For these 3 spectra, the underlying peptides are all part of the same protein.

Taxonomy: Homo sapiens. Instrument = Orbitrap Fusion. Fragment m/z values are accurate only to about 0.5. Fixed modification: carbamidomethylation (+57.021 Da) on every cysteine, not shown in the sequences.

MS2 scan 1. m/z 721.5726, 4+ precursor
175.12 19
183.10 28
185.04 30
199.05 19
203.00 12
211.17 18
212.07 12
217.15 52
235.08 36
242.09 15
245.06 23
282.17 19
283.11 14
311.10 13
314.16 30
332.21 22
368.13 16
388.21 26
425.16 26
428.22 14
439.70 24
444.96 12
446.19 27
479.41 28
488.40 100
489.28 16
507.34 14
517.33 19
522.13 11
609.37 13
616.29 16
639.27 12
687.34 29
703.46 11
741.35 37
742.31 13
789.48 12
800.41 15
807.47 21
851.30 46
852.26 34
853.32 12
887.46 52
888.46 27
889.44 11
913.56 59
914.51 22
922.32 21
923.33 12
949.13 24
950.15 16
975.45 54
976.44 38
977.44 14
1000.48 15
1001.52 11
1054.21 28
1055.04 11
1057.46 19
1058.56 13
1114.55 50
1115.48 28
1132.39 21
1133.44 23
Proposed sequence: DSEPFSNPLAPDGHDVDDPHSFHQSK[Label:13C(6)15N(2)]
Estimated confidence: 99%
Other possibilities: none
Fragment annotation: 175.12 [a2] | 185.04 [b2-H2O] | 203.00 [b2] | 242.09 [y2] | 314.16 [b3-H2O] | 332.21 [b3] | 439.70 [y7^2] | 488.40 [y8^2] | 507.34 [y4] | 741.35 [y6] | 742.31 [y6 13C] | 807.47 [y14^2] | 913.56 [y16^2] | 949.13 [y17^2] | 975.45 [y8] | 976.44 [y8 13C] | 1054.21 [y19^2]

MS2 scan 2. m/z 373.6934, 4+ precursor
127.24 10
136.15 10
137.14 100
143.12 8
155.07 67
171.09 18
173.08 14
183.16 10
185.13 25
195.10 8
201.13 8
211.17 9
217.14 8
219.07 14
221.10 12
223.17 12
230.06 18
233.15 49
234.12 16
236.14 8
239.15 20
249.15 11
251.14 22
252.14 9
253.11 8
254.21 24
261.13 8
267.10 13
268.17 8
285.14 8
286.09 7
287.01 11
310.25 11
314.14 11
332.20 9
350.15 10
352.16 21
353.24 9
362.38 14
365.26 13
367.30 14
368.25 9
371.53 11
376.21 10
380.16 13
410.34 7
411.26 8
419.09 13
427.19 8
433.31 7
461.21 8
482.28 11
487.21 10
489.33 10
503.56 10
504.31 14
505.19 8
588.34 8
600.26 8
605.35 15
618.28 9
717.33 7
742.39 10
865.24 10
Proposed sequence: FLGGDMEHTHLVK[Label:13C(6)15N(2)]
Estimated confidence: 99%
Other possibilities: none
Fragment annotation: 137.14 [y1-H2O] | 155.07 [y1] | 233.15 [a2] | 236.14 [y2-H2O] | 254.21 [y2] | 261.13 [b2] | 367.30 [y3] | 411.26 [y11^3] | 427.19 [y7-H2O^2] | 504.31 [y4] | 605.35 [y5] | 742.39 [y6]

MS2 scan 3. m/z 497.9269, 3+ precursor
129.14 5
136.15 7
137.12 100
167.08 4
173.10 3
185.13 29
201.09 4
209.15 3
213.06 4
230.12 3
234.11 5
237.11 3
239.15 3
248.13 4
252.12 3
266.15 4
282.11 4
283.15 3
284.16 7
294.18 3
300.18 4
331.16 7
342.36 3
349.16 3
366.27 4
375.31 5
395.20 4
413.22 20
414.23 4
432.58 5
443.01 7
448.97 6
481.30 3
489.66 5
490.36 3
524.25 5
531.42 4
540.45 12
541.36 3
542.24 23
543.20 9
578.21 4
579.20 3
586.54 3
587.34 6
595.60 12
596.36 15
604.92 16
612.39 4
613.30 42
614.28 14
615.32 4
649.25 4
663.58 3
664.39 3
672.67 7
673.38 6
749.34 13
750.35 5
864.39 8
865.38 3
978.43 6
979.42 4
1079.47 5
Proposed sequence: FK[Label:13C(6)15N(2)]ETNDK[Label:13C(6)15N(2)]AELDR[Label:13C(6)15N(4)]
Estimated confidence: 99%
Other possibilities: none
Fragment annotation: 167.08 [y1-H2O] | 185.13 [y1] | 266.15 [b2-H2O] | 282.11 [y2-H2O] | 284.16 [b2] | 300.18 [y2] | 375.31 [y6^2] | 413.22 [y3 or b3] | 489.66 [y8^2] | 524.25 [y4-H2O] | 540.45 [y9^2 or b9^2] | 542.24 [y4] | 543.20 [y4 13C] | 595.60 [y10-H2O^2] | 604.92 [y10^2] | 613.30 [y5] | 614.28 [y5 13C] | 749.34 [y6] | 750.35 [y6 13C] | 864.39 [y7] | 865.38 [y7 13C] | 978.43 [y8] | 979.42 [y8 13C]

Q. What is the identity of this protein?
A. Protein Red (IK, Q13123).

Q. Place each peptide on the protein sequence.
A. DSEPFSNPLAPDGHDVDDPHSFHQSK (5-30), FLGGDMEHTHLVK (152-164), FKETNDKAELDR (519-530).

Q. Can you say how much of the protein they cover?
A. The peptides cover 51 of the 557 residues, i.e. 9%.